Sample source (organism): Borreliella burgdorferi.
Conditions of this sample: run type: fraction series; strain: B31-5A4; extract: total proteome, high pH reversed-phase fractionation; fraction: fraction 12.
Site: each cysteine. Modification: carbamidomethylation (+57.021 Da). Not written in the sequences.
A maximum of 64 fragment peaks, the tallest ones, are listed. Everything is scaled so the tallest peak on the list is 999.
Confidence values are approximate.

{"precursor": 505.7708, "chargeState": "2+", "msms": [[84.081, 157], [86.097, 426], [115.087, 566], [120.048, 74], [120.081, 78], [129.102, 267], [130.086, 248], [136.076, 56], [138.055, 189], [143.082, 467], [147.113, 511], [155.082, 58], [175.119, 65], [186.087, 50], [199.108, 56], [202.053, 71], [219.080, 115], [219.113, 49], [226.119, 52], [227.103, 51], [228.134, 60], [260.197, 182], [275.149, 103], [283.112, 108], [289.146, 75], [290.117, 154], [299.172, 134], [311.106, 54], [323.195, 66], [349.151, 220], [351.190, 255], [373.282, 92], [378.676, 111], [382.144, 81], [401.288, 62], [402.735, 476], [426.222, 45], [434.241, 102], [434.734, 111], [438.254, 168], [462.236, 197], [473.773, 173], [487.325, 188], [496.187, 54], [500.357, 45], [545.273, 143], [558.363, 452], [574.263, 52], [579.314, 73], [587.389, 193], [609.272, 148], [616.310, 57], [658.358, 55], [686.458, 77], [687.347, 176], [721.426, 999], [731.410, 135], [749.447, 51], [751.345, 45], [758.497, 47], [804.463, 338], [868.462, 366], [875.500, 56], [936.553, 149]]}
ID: AAM(+15.99)YANLIK - 0.99
PTMs: oxidation on M3; Elemental formula: C45H75N11O13S; Monoisotopic mass: 1009.5267 Da; Precursor error: +0.4 ppm; Intensity explained: 73%; Cleavages seen: 7 of 8; Measured neutral mass: 1009.527 Da
Ions assigned: 84.081 -> imm K-NH3; 86.097 -> imm L/I; 115.087 -> a_2; 129.102 -> y_1-H2O; 130.086 -> y_1-NH3; 136.076 -> imm Y; 143.082 -> b_2; 147.113 -> y_1; 186.087 -> AN internal; 219.080 -> AM(+15.99) internal; 226.119 -> b_3-CH4SO; 228.134 -> NL internal; 260.197 -> y_2; 283.112 -> M(+15.99)Y-CO internal; 290.117 -> b_3; 299.172 -> ANL internal; 311.106 -> M(+15.99)Y internal; 349.151 -> YAN internal; 373.282 -> y_3; 382.144 -> AM(+15.99)Y internal; 402.735 -> y_7-CH4SO++; 426.222 -> y_7-NH3++; 434.734 -> y_7++; 462.236 -> YANL internal; 473.773 -> precursor-CH4SO++; 487.325 -> y_4; 496.187 -> M(+15.99)YAN internal; 558.363 -> y_5; 574.263 -> b_6-CH4SO; 687.347 -> b_7-CH4SO; 721.426 -> y_6; 751.345 -> b_7; 804.463 -> y_7-CH4SO; 868.462 -> y_7; 875.500 -> y_8-CH4SO